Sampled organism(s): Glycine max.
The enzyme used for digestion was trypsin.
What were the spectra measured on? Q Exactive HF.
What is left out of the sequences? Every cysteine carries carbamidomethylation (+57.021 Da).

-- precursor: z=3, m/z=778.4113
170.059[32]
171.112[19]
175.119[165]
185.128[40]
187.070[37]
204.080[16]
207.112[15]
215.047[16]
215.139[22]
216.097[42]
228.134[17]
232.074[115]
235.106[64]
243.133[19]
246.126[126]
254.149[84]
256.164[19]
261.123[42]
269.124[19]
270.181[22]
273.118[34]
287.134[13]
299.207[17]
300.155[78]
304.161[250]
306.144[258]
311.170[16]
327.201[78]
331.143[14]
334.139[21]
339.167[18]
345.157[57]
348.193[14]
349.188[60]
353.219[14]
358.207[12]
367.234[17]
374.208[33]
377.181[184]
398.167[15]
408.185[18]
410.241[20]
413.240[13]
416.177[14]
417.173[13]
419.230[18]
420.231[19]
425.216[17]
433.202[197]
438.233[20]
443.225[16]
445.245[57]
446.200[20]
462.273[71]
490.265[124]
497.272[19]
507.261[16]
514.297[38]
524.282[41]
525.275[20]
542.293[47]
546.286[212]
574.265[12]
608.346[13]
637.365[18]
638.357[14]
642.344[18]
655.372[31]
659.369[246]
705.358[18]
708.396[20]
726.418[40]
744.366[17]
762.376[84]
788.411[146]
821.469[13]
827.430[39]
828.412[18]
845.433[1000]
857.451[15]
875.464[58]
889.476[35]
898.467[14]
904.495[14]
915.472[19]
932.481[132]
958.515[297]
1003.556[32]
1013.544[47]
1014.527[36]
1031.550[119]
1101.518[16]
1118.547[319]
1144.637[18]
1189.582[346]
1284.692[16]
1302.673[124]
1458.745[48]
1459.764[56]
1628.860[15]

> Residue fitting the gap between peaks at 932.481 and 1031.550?
Gap 99.069: valine (V), residue mass 99.068.

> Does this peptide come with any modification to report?
No modification to report.

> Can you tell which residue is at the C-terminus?
Arginine [R].

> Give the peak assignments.
int. GL 171.112 | y1 175.119 | int. AL 185.128 | int. GE 187.070 | int. AC-CO 204.080 | int. AY-CO 207.112 | int. EL-CO 215.139 | int. SQ 216.097 | int. GLG 228.134 | int. AC 232.074 | int. AY 235.106 | int. EL 243.133 | int. LGV 270.181 | int. SQG 273.118 | y2-NH3 287.134 | int. IGE 300.155 | y2 304.161 | b3 306.144 | int. GLGV 327.201 | int. CIG 331.143 | int. IAC 345.157 | int. YAL 348.193 | a4 349.188 | b4 377.181 | int. IGEL 413.240 | y3-NH3 416.177 | int. AYAL 419.230 | y3 433.202 | a5 462.273 | b5 490.265 | y4 546.286 | y5-NH3 642.344 | y5 659.369 | b7 705.358 | b8-H2O 744.366 | b8 762.376 | y6 788.411 | y7-H2O 827.430 | y7-NH3 828.412 | y7 845.433 | b9-H2O 857.451 | b9 875.464 | b10 932.481 | y8 958.515 | a11 1003.556 | b11-H2O 1013.544 | b11 1031.550 | y9-NH3 1101.518 | y9 1118.547 | b12 1144.637 | y10 1189.582 | y11 1302.673 | y13 1458.745 | y15 1628.860

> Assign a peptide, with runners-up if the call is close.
{"AAYALSQGLGVIACIGELLEER": 0.99}